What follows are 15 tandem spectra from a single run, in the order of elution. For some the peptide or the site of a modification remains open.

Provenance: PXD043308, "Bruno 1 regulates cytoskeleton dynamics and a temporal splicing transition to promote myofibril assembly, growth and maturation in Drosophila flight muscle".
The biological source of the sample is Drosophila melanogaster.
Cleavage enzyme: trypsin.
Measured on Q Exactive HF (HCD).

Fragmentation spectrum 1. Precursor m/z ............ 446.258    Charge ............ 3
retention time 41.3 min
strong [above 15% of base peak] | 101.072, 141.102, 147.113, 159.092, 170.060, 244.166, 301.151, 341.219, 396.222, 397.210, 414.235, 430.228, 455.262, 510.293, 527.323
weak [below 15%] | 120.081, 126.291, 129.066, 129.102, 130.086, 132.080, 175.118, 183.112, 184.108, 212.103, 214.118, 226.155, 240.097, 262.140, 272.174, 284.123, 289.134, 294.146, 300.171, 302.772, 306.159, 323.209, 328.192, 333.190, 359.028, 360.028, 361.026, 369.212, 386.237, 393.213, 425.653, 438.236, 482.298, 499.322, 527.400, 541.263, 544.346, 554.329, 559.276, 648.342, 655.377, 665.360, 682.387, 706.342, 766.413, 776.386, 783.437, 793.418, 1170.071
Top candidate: (cam)-KDLLQQVNPPK
Probability correct: 0.60
Other candidates: K(cam)DLLQQVNPPK (prob. 0.10)
The peaks do not settle the modification site.
Measured neutral mass: 1335.752 Da
Peak annotations under the best match:
ion	m/z
y1	147.113
y2	244.166
y3	341.219
y4	455.262
y5	554.329
y6	682.387
b2	301.151
b3	414.235
b4	527.323
b5	655.377
b5++	328.192
b6	783.437
y1-H2O	129.102
y1-NH3	130.086
y2-H2O	226.155
y3-H2O	323.209
y4-NH3	438.236
y6-NH3	665.360
y7-NH3	793.418
b2-NH3	284.123
b3-H2O	396.222
b3-NH3	397.210
b4-NH3	510.293
b6-NH3	766.413
a3	386.237
a4	499.322
internal NP-CO	184.108
internal NP	212.103
internal VN	214.118
imm. Q	101.072

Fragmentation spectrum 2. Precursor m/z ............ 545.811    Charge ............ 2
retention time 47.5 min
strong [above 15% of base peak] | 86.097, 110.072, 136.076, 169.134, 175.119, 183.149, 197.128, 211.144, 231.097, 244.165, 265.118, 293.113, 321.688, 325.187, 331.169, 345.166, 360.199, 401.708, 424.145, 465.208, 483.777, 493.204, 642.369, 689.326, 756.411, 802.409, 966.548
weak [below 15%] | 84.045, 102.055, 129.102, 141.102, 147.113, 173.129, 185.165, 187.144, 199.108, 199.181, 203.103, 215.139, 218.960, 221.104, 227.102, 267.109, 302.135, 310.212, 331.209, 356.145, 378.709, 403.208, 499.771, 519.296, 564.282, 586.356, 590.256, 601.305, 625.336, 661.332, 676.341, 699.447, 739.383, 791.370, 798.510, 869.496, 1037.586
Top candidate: YEVIATGIPK
Probability correct: 0.75
Measured neutral mass: 1089.607 Da
Peak annotations:
ion	m/z
y1	147.113
y2	244.165
y6	586.356
y8	798.510
b2	293.113
y1-H2O	129.102
a2	265.118
imm. E-H2O	84.045
imm. L/I	86.097
imm. E	102.055
imm. Y	136.076

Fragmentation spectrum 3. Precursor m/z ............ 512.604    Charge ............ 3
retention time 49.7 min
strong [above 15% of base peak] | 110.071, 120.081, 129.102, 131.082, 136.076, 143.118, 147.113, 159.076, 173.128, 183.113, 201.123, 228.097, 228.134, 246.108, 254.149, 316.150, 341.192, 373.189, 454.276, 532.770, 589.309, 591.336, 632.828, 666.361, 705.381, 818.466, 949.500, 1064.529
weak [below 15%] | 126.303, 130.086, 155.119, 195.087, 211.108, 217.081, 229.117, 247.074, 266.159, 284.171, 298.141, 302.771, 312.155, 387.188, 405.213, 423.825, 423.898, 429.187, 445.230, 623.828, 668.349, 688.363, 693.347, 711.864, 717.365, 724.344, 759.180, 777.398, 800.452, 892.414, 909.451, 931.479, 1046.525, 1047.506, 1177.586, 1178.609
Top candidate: ISASIDMLNHLGHK
Probability correct: 0.99
Taxon: Drosophila melanogaster; Measured neutral mass: 1534.790 Da; Residues the ladder does not order: none
Peak annotations:
ion	m/z
y1	147.113
y2	284.171
y3	341.192
y4	454.276
y5	591.336
y6	705.381
y7	818.466
y8	949.500
y9	1064.529
y9++	532.770
y10++	589.309
y11++	632.828
y12++	668.349
y13++	711.864
b2	201.123
y1-H2O	129.102
y1-NH3	130.086
y2-H2O	266.159
y6-NH3	688.363
y9-H2O	1046.525
y9-NH3	1047.506
y11-H2O++	623.828
b2-H2O	183.113
b3-H2O	254.149
b11-H2O	1177.586
a2	173.128
internal SA-CO	131.082
internal SA	159.076
internal GH	195.087
internal SAS-H2O	228.097
internal LN	228.134
internal ID	229.117
internal SAS	246.108
internal DM	247.074
internal SID-H2O	298.141
internal SID	316.150
internal ASID	387.188
internal HLGH	445.230
imm. H	110.071

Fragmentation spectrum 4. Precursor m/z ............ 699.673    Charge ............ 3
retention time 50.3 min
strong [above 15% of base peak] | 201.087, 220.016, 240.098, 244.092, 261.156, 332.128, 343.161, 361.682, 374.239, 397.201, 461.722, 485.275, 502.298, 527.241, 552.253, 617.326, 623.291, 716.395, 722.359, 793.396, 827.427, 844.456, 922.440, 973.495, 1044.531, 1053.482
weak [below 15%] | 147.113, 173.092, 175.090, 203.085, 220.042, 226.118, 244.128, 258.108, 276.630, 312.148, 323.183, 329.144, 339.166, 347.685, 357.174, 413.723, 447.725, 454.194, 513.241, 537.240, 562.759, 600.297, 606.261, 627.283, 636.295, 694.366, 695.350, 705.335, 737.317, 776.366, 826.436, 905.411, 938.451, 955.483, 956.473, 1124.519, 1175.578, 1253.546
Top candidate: (cam)-KHNDAVAEMAEQVDQLNK
Probability correct: 0.70
Measured neutral mass: 2095.997 Da
Peak annotations:
ion	m/z
y1	147.113
y2	261.156
y3	374.239
y4	502.298
y5	617.326
y6	716.395
y7	844.456
y8	973.495
y9	1044.531
y10	1175.578
b2	323.183
b4	552.253
b4++	276.630
b5	623.291
b5++	312.148
b6	722.359
b6++	361.682
b7	793.396
b7++	397.201
b8	922.440
b8++	461.722
b9	1053.482
b9++	527.241
b10	1124.519
b10++	562.759
b11++	627.283
y2-NH3	244.128
y4-NH3	485.275
y5-NH3	600.297
y7-H2O	826.436
y7-NH3	827.427
y7-H2O++	413.723
y8-H2O	955.483
y8-NH3	956.473
b5-NH3	606.261
b6-NH3	705.335
b7-NH3	776.366
b8-NH3	905.411
a6	694.366
internal AE-CO	173.092
internal MA-CO	175.090
internal AE	201.087
internal MA	203.085
internal EQ-H2O	240.098
internal DQ	244.092
internal EQ	258.108
internal AEQ	329.144
internal AEM	332.128
internal EQV-H2O	339.166
internal QVD	343.161
internal EQV	357.174

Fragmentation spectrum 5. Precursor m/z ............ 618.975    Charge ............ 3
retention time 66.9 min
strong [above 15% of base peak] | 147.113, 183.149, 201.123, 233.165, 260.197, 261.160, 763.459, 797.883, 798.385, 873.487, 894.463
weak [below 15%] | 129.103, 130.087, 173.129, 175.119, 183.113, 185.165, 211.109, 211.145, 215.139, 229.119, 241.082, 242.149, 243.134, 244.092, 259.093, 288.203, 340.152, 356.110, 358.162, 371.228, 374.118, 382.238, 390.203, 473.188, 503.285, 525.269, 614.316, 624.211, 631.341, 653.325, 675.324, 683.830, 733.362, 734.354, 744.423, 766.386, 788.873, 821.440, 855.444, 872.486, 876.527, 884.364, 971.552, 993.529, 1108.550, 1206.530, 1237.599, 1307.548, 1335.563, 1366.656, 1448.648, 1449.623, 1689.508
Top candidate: FIEVEEDVGALQNELK and a sodium ion in place of a proton (+21.982 Da), position not fixed by the fragments
Probability correct: 0.90
Taxon: Drosophila melanogaster; Measured neutral mass: 1853.903 Da
Peak annotations:
ion	m/z
y1	147.113
y2	260.197
y4	503.285
y5	631.341
y6	744.423
y8	872.486
y9	971.552
y11	1237.599
y12	1366.656
y12++	683.830
y13++	733.362
y14++	797.883
b2	261.160
b3	390.203
b7	884.364
y1-H2O	129.103
y1-NH3	130.087
y3-H2O	371.228
y5-NH3	614.316
y14-H2O++	788.873
a2	233.165
internal EV-CO	201.123
internal EV-H2O	211.109
internal IE-CO	215.139
internal EV	229.119
internal EE-H2O	241.082
internal LQ	242.149
internal IE	243.134
internal NE	244.092
internal EE	259.093
internal EVE-H2O	340.152
internal EVE	358.162
y14++ 13C	798.385

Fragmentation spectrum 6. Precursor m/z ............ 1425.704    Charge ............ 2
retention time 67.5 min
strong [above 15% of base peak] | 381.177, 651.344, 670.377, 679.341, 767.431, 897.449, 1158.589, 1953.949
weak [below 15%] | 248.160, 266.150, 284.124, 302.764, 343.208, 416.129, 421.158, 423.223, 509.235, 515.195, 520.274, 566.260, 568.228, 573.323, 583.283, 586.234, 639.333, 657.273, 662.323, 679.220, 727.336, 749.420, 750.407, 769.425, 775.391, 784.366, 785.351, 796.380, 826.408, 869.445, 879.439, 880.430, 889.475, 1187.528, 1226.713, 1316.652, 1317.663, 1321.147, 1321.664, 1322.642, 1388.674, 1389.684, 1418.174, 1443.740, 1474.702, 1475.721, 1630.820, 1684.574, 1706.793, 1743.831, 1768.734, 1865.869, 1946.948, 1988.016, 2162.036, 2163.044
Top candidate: FAPPADQGIPLPEETEPYMPPPIDTK
Probability correct: 0.90
Taxon: Drosophila melanogaster; Measured neutral mass: 2849.393 Da; Residues the ladder does not order: F1-A2, P3-Q7, P10-L11, P12-E14, T15-E16, P17-M19, P22-D24, T25-K26
Peak annotations:
ion	m/z
y2	248.160
y5	573.323
y6	670.377
y7	767.431
y10	1158.589
y12	1388.674
y15	1743.831
y17	1953.949
y24++	1316.652
b7	727.336
b8	784.366
b9	897.449
y7-H2O	749.420
y7-NH3	750.407
b9-H2O	879.439
b9-NH3	880.430
b20-H2O	2163.044
internal APP	266.150
internal PAD	284.124
internal PPAD	381.177
internal PPID	423.223
internal PPADQ	509.235
internal PPPID	520.274
internal PPADQG	566.260
internal PEETE	586.234

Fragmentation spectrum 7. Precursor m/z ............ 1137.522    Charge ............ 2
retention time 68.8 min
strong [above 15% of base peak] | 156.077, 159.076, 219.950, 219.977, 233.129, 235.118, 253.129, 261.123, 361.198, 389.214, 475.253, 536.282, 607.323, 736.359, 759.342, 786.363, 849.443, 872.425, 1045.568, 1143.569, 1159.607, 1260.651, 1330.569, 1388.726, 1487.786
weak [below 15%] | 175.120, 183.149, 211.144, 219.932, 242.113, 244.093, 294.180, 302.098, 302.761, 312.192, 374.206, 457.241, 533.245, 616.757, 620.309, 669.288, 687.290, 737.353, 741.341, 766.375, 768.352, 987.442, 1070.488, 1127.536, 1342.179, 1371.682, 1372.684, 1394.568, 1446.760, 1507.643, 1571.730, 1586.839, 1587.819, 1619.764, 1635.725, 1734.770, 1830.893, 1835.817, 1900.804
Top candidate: YPITYQIEM(ox)MDLPEGDWR at M+1
Probability correct: 0.60
Other candidates: YPITYQIEMM(ox)DLPEGDWR at M+1 (prob. 0.35)
The peaks do not settle the modification site.
Taxon: Drosophila melanogaster; Measured neutral mass: 2273.029 Da (M+1 peak)
Peak annotations under the best match:
ion	m/z
y1	175.120
y2	361.198
y4	533.245
y6	759.342
y7	872.425
y8	987.442
y11	1394.568
y12	1507.643
y13	1635.725
b2	261.123
b3	374.206
b4	475.253
b6	766.375
y11-CH4SO	1330.569
y14-CH4SO	1734.770
y15-CH4SO	1835.817
b4-H2O	457.241
b5-H2O	620.309
a2	233.129
internal PIT-H2O	294.180
internal EGD	302.098
internal PIT	312.192

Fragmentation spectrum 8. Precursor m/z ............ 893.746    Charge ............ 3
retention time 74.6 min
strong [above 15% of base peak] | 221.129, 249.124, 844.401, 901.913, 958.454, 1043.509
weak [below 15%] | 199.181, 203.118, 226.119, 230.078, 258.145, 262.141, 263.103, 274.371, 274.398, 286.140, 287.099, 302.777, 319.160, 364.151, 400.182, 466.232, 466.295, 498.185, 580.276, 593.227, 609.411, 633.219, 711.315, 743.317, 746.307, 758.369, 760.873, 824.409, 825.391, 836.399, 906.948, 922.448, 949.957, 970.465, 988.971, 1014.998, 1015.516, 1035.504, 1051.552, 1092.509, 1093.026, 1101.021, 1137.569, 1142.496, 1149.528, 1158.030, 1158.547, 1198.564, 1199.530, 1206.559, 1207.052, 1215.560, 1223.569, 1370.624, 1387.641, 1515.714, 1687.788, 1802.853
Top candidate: TFDNDGLIDGDKFREMLMNFGDK at M+1
Probability correct: 0.98
Measured neutral mass: 2678.216 Da (M+1 peak); Residues the ladder does not order: T1-F2, G10-D11, F13-M16, D22-K23
Peak annotations:
ion	m/z
y2	262.141
y3	319.160
y4	466.232
y5	580.276
y6	711.315
y7	824.409
y11	1387.641
y12++	758.369
y14	1687.788
y14++	844.401
y15	1802.853
y15++	901.913
y16++	958.454
y17++	1014.998
y18++	1043.509
y19++	1101.021
y20++	1158.030
y21++	1215.560
b2	249.124
b3	364.151
b5	593.227
y10-NH3	1223.569
y11-NH3	1370.624
y16-NH3++	949.957
y19-NH3++	1092.509
y20-NH3++	1149.528
y21-H2O++	1206.559
y21-NH3++	1207.052
b6-NH3	633.219
b7-NH3	746.307
a2	221.129
internal DN	230.078
internal FD	263.103
internal DGL	286.140
internal NDG	287.099
internal NDGL	400.182

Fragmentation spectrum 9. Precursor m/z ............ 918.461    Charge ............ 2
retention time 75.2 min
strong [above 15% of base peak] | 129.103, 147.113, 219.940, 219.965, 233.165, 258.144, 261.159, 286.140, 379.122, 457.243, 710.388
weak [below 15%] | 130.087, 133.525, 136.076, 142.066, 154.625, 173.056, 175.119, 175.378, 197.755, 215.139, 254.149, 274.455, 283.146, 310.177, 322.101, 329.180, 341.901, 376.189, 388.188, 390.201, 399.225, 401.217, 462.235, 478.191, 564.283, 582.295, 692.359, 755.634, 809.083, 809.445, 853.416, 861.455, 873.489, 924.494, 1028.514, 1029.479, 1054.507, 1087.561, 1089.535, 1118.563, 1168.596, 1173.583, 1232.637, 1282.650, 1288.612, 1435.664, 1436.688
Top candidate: DGLLFDSYNVPGVFYK at M+2
Probability correct: 0.98
Taxon: Drosophila melanogaster; Measured neutral mass: 1834.907 Da (M+2 peak); Residues the ladder does not order: D1-G2, S7-N9, P11-V13
Peak annotations:
ion	m/z
y1	147.113
y2	310.177
y3	457.243
y6	710.388
y7	809.445
y10	1173.583
y11	1288.612
y12	1435.664
b2	173.056
b3	286.140
b4	399.225
y1-H2O	129.103
y1-NH3	130.087
a3	258.144
internal LF-CO	233.165
internal VPG	254.149
internal LF	261.159
internal LFD	376.189
internal PGVF	401.217
internal PGVFY	564.283
imm. Y	136.076

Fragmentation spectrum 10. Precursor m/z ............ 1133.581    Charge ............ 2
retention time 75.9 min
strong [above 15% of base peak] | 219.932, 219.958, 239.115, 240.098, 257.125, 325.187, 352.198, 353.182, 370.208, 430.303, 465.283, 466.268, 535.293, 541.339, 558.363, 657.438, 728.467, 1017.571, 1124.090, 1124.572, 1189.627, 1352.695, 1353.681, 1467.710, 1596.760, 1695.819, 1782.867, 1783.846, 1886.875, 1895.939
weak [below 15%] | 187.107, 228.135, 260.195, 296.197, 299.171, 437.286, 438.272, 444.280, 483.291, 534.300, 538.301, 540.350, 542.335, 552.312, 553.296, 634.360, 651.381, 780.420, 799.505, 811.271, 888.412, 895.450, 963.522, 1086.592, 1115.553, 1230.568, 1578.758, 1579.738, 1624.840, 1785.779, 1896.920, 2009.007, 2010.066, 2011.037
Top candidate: QQLLSVEDYGDSMAAVQGLLK at M+1
Probability correct: 0.99
Taxon: Drosophila melanogaster; Measured neutral mass: 2265.147 Da (M+1 peak); Residues the ladder does not order: G10-D11, S12-M13, G18-L19, L20-K21
Peak annotations:
ion	m/z
y2	260.195
y4	430.303
y5	558.363
y6	657.438
y7	728.467
y8	799.505
y10	1017.571
y12	1189.627
y13	1352.695
y14	1467.710
y15	1596.760
y16	1695.819
y17	1782.867
y18	1895.939
y19	2009.007
b2	257.125
b3	370.208
b4	483.291
y5-NH3	541.339
y15-H2O	1578.758
y15-NH3	1579.738
b2-H2O	239.115
b2-NH3	240.098
b3-H2O	352.198
b3-NH3	353.182
b4-H2O	465.283
b4-NH3	466.268
b5-H2O	552.312
b5-NH3	553.296
b6-H2O	651.381
b7-H2O	780.420
b8-H2O	895.450
b10-H2O	1115.553
b11-H2O	1230.568
precursor-H2O++	1124.090
precursor-NH3++	1124.572
internal SV	187.107
internal VQ	228.135
internal AVQ	299.171

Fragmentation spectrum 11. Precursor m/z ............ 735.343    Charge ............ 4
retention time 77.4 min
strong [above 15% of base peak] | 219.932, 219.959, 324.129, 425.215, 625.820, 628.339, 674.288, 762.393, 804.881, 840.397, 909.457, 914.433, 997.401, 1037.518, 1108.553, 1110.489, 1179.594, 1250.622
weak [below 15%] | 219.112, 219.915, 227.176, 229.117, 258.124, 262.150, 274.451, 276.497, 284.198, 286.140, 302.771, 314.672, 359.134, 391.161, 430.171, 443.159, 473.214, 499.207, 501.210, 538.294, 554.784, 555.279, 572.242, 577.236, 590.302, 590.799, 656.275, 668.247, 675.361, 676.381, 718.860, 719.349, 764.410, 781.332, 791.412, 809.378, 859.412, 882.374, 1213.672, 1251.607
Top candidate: DAHPC(cam)SLTDIFAGDWAAAQFSHLYSR at M+2
Probability correct: 0.99
Taxon: Drosophila melanogaster; Measured neutral mass: 2937.343 Da (M+2 peak); Residues the ladder does not order: D1-H3, P4-S6, G13-D14, S25-R26
Peak annotations:
ion	m/z
y2	262.150
y3	425.215
y4	538.294
y5	675.361
y6	762.393
y7	909.457
y8	1037.518
y9	1108.553
y9++	554.784
y10	1179.594
y10++	590.302
y11	1250.622
y11++	625.820
y12++	718.860
y14++	804.881
y15++	840.397
y19+++	719.349
b3	324.129
b6	668.247
b7	781.332
b8	882.374
b9	997.401
b9++	499.207
b10	1110.489
internal FA	219.112
internal DI	229.117
internal WA	258.124
internal GDW	359.134
internal FAGD	391.161
internal AGDW	430.171
y10++ 13C	590.799

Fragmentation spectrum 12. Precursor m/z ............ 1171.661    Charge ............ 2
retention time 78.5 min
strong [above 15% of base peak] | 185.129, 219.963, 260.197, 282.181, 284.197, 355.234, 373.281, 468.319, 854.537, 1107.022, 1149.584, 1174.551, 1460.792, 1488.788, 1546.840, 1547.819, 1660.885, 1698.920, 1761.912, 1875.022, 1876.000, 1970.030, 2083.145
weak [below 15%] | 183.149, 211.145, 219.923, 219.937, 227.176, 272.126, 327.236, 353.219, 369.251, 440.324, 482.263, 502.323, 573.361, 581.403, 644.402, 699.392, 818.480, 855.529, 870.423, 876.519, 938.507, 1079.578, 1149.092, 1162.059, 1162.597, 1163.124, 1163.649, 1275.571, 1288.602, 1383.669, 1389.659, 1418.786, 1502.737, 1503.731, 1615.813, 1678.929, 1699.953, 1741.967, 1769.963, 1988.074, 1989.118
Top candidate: unidentified
Measured neutral mass: 2341.307 Da

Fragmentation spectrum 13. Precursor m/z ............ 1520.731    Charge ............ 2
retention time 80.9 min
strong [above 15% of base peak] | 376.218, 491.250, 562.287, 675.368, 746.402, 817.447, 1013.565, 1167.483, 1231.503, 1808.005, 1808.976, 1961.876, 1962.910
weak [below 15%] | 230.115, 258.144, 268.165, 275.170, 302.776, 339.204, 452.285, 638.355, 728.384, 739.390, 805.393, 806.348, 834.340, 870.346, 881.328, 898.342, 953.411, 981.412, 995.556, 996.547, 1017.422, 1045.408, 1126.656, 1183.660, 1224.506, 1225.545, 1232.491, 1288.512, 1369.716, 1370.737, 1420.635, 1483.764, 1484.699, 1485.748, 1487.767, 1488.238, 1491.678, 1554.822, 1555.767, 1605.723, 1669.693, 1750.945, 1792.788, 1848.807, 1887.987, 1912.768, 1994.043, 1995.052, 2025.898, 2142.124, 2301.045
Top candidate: DYFM(ox)STHFWGPVANWGIPVAALADTQK at M+2
Probability correct: 0.99
Taxon: Drosophila melanogaster; Measured neutral mass: 3039.447 Da (M+2 peak); Residues the ladder does not order: D1-H7, P11-V12, P18-V19, Q26-K27
Peak annotations:
ion	m/z
y2	275.170
y3	376.218
y4	491.250
y5	562.287
y6	675.368
y7	746.402
y8	817.447
y10	1013.565
y11	1126.656
y12	1183.660
y14	1483.764
y15	1554.822
y17	1750.945
y18	1808.005
y19	1994.043
b7	898.342
b8	1045.408
b9	1231.503
b10	1288.512
b14	1669.693
b17	2025.898
y2-NH3	258.144
y7-H2O	728.384
y10-H2O	995.556
y10-NH3	996.547
b7-CH4SO	834.340
b8-CH4SO	981.412
b10-CH4SO	1224.506
b12-CH4SO	1420.635
b13-CH4SO	1491.678
b14-CH4SO	1605.723
b16-CH4SO	1848.807
a7	870.346
a8	1017.422
internal TQ	230.115
internal PVA	268.165
internal PVAA	339.204
internal PVAAL	452.285
y19 13C	1995.052

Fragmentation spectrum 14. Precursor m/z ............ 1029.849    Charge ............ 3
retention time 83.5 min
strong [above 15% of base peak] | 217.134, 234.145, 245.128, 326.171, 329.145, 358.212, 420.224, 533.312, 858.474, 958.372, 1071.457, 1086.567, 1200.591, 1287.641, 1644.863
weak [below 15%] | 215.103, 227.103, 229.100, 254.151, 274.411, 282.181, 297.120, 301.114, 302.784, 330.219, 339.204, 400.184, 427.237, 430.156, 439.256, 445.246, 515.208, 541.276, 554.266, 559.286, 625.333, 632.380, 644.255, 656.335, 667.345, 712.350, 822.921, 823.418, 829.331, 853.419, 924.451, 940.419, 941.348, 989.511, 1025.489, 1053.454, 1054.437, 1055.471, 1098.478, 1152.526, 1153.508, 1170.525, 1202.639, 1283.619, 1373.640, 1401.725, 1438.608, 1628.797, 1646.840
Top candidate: DVNADEGQELVLSAPFISNPMPEVIWSK at M+2
Probability correct: 0.99
Taxon: Drosophila melanogaster; Measured neutral mass: 3086.525 Da (M+2 peak); Residues the ladder does not order: D1-V2, G7-Q8, S13-A14, P15-I17, P22-E23, S27-K28
Peak annotations:
ion	m/z
y2	234.145
y3	420.224
y4	533.312
y5	632.380
y7	858.474
y8	989.511
y9	1086.567
y10	1200.591
y11	1287.641
y14	1644.863
y14++	822.921
b2	215.103
b3	329.145
b4	400.184
b5	515.208
b6	644.255
b8	829.331
b9	958.372
b10	1071.457
b11	1170.525
b12	1283.619
b9-NH3	941.348
b10-H2O	1053.454
b10-NH3	1054.437
b11-H2O	1152.526
b11-NH3	1153.508
internal PF-CO	217.134
internal PE	227.103
internal PM	229.100
internal PF	245.128
internal NAD	301.114
internal PEV	326.171
internal PFI	358.212
internal NADE	430.156
internal PEVI	439.256
internal PFIS	445.246
internal PMPEV	554.266
internal PFISN	559.286
internal PEVIW	625.333
internal PMPEVI	667.345
y14++ 13C	823.418

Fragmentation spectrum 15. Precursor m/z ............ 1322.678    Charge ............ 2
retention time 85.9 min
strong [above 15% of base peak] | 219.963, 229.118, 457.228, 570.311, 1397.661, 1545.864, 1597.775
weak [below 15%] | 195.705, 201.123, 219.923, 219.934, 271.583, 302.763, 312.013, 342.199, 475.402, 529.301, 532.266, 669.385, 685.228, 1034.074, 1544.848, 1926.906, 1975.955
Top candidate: DLLDIVYTLTVNGNGEHVDDVLTK at M+1
Probability correct: 0.90
Taxon: Drosophila melanogaster; Measured neutral mass: 2643.341 Da (M+1 peak); Residues the ladder does not order: D1-L2, Y7-L9, T10-V11, N12-K24
Peak annotations:
ion	m/z
y13	1397.661
y15	1597.775
b2	229.118
b3	342.199
b4	457.228
b5	570.311
b6	669.385
a2	201.123